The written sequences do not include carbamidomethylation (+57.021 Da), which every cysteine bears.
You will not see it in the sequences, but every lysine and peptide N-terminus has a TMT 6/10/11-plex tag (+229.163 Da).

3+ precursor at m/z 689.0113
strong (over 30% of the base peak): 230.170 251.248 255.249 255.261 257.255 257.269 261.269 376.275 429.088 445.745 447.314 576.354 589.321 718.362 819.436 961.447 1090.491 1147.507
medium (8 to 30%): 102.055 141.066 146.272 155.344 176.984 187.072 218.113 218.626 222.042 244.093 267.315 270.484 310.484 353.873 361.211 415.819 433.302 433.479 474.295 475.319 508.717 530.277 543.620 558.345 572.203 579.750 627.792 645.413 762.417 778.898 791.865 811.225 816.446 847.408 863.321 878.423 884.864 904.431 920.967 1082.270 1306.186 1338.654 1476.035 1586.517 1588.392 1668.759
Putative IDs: {"MLDEEGGEGVGGEEAK": "very high, 99%"}
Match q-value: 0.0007
Precursor neutral mass: 2064.012 Da
Specificity: one end was not made by the enzyme
Residues the ladder does not order: G12-E13
Interpreted peaks:
* 102.055 = E immonium
* 230.170 = whole tag
* 244.093 = int(EGG)
* 361.211 = b1
* 376.275 = y1
* 447.314 = y2
* 474.295 = b2
* 558.345 = y3-H2O
* 576.354 = y3
* 589.321 = b3
* 718.362 = b4
* 762.417 = y5
* 819.436 = y6
* 847.408 = b5
* 904.431 = b6
* 961.447 = b7
* 1090.491 = b8
* 1147.507 = b9

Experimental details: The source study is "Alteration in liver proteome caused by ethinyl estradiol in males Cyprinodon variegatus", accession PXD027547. The material is from Cyprinodon variegatus. Protein digestion was performed with trypsin. Instrument: LTQ Orbitrap Elite.